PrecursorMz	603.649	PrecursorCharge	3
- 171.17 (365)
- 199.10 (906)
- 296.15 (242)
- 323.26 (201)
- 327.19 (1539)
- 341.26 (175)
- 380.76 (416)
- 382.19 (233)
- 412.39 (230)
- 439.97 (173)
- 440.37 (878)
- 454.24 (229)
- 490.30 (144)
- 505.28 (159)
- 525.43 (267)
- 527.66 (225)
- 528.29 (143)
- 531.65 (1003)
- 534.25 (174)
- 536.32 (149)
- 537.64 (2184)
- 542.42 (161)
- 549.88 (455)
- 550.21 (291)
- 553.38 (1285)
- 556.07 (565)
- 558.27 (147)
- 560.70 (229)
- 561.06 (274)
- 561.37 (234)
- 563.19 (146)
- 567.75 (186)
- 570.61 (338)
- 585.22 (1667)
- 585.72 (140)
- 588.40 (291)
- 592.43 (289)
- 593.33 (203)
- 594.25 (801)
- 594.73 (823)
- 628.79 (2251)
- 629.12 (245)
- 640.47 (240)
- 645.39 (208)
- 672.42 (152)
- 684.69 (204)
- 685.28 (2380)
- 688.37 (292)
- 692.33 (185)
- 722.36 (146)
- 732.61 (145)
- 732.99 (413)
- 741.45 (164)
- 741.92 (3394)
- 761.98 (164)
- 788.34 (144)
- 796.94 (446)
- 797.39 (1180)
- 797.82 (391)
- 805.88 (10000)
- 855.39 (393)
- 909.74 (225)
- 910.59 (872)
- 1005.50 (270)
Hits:
#1 VVQLLSDFFN[+0.9840]GKEPSK (very high)
Chemical formula: C83H129N19O26 | Monoisotopic mass: 1807.9356 Da | Bond coverage: 10 of 15 | Observed mass: 1807.925 Da | Order taken from the database: D7-F8, K12-K16
Assignments: y5 at 588.40, y6 at 645.39, y6(2+) at 323.26, y7(2+) at 380.76, y8(2+) at 454.24, y10(2+) at 585.22, y11(2+) at 628.79, y12(2+) at 685.28, y13(2+) at 741.92, y14(2+) at 805.88, y14(3+) at 537.64, y15(2+) at 855.39, b2 at 199.10, b3 at 327.19, b4 at 440.37, b5 at 553.38, b6 at 640.47, a2 at 171.17, y14-17(2+) or y14-18(2+) at 797.39

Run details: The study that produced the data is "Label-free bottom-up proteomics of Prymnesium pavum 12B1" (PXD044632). Biological source: Prymnesium parvum. Conditions of this sample: strain: 12B1; material: lyophilized cell pellet; extract: tryptic peptides (urea/SDS lysate). Cleaved with trypsin. These are CID spectra acquired on Orbitrap Fusion. Fragment masses are of low resolution, good to about 0.5 m/z.